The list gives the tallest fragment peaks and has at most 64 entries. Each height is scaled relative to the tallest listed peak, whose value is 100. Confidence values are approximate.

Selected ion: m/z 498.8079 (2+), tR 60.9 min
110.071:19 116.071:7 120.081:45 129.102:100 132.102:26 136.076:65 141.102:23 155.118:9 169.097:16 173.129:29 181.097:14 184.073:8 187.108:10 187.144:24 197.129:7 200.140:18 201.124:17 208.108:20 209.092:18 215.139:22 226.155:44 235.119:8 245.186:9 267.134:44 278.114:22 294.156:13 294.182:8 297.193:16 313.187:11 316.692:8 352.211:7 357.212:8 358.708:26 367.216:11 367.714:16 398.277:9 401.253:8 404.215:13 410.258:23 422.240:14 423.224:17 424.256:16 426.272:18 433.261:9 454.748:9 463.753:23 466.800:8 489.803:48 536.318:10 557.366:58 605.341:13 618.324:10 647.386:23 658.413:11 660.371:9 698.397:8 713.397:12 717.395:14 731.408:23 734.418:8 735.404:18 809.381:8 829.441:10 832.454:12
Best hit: QPLTPKSIL
P(correct): 98%
Elemental formula: C46H81N11O13 | Share of listed intensity explained: 28%
Peak identities: 557.37 is y5, 489.80 is parent-H2O++, 132.10 is y1, 647.39 is b6-H2O, 208.11 is b2-H2O, 209.09 is b2-NH3, 426.27 is internal PKSI, 735.40 is b7-NH3, 423.22 is b4-NH3, 367.71 is b7-H2O++, 424.26 is b8-H2O++, 422.24 is b4-H2O, 313.19 is internal PKS, 658.41 is y6, 245.19 is y2, 433.26 is b8++, 734.42 is b7-H2O

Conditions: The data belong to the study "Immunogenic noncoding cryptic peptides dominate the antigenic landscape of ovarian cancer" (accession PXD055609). The sample is from Homo sapiens. There was no protease digestion in this experiment. Mass spectrometer: Orbitrap Eclipse. Fragmentation method: HCD.